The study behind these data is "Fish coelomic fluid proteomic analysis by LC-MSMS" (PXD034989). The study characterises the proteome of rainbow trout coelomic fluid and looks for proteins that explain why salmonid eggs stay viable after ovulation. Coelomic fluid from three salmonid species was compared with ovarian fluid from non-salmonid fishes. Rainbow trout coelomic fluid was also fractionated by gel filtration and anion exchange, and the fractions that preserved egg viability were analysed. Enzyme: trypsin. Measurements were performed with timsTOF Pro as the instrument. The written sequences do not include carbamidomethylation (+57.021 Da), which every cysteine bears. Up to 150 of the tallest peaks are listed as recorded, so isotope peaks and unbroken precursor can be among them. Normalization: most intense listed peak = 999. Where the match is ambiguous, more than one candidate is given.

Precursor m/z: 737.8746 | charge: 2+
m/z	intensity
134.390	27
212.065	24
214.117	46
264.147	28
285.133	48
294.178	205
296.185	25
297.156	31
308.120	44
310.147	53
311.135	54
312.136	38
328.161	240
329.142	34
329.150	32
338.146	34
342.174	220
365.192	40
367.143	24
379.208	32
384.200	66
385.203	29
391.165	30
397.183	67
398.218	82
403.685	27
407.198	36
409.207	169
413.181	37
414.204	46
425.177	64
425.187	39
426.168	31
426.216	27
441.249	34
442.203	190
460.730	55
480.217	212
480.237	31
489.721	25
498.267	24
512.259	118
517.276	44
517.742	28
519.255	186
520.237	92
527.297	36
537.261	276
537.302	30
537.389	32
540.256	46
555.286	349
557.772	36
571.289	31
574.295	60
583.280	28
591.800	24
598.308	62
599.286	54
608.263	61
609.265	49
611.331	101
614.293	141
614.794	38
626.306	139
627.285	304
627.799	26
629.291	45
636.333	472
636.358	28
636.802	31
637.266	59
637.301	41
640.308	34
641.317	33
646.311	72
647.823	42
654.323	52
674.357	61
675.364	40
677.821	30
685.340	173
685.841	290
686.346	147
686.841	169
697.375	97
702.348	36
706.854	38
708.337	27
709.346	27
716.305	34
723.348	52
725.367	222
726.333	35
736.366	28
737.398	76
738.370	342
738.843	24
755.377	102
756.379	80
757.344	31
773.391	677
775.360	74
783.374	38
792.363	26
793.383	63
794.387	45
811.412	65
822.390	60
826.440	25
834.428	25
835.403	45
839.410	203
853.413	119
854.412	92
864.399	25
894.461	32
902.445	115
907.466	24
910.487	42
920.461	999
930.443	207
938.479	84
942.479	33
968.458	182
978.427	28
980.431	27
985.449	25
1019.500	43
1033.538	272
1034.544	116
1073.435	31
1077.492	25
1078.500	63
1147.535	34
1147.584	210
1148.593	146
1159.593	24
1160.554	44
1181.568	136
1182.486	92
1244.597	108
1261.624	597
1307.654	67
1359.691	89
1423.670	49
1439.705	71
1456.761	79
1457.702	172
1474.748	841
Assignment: NVNNIFHVQDFK (confidence 99%)
Formula: C67H99N19O19; Intensity explained: 51%; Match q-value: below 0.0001; From protein: Galectin-3-binding protein A-like (LOC113047550, A0A6P6JXY7)
Annotated peaks: 294.18 [y2], 409.21 [y3], 537.26 [y4], 636.33 [y5], 773.39 [y6], 920.46 [y7], 460.73 [y7 2+], 1033.54 [y8], 517.28 [y8 2+], 1147.58 [y9], 574.30 [y9 2+], 1261.62 [y10], 214.12 [b2], 328.16 [b3], 442.20 [b4], 555.29 [b5], 702.35 [b6], 839.41 [b7], 938.48 [b8], 1181.57 [b10], 519.26 [y4-H2O], 520.24 [y4-NH3], 755.38 [y6-H2O], 902.45 [y7-H2O], 1244.60 [y10-NH3], 310.15 [b3-H2O], 311.14 [b3-NH3], 425.18 [b4-NH3], 822.39 [b7-NH3], 414.20 [a4], 674.36 [a6], 811.41 [a7], 910.49 [a8], 285.13 [internal FH], 342.17 [internal NNI], 365.19 [internal HVQ], 384.20 [internal FHV], 398.22 [internal IFH], 480.22 [internal HVQD], 512.26 [internal NIFH], 385.20 [internal FHV isotope], 675.36 [a6 isotope], 756.38 [y6-H2O isotope], 1034.54 [y8 isotope], 1148.59 [y9 isotope]